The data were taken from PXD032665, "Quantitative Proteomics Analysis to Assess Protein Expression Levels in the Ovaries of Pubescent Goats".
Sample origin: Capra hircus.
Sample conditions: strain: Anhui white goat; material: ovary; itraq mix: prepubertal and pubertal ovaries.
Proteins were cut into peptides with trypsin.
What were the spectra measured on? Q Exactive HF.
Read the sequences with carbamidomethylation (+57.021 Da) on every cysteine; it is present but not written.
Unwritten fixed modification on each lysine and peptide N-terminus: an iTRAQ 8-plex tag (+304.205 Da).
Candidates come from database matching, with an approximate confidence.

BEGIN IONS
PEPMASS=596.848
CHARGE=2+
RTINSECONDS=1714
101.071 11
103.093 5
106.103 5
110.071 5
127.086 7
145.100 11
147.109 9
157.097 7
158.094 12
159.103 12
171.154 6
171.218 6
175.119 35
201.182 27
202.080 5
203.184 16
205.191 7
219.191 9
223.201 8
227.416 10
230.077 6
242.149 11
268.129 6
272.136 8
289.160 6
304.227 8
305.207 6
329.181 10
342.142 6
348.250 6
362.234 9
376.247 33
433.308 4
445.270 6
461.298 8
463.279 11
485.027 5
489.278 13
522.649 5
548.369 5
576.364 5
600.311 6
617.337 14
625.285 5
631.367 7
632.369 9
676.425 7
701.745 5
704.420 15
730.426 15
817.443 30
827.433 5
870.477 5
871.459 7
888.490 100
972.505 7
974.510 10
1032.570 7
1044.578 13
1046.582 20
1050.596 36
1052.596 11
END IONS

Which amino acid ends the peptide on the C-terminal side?
Arginine, i.e. R.

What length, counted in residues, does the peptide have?
Length: 8 residues.

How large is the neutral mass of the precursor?
The expression (m/z − 1.00728) × 2 evaluates to 1191.681 Da.

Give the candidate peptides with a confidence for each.
ASLQLSNR
Assignment confidence: confident

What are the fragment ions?
- 101.071: immonium Q
- 158.094: y_1-NH3
- 175.119: y_1
- 272.136: y_2-NH3
- 289.160: y_2
- 329.181: internal SLQ
- 348.250: a_1
- 376.247: b_1
- 445.270: b_2-H2O
- 463.279: b_2
- 489.278: y_4
- 548.369: a_3
- 576.364: b_3
- 600.311: y_5-NH3
- 617.337: y_5
- 676.425: a_4
- 704.420: b_4
- 730.426: y_6
- 817.443: y_7

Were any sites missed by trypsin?
The peptide contains none.

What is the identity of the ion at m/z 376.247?
m/z 376.247 = b_1; the first residue (A), charge 1+.

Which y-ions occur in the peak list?
y1, y2, y4, y5, y6 and y7.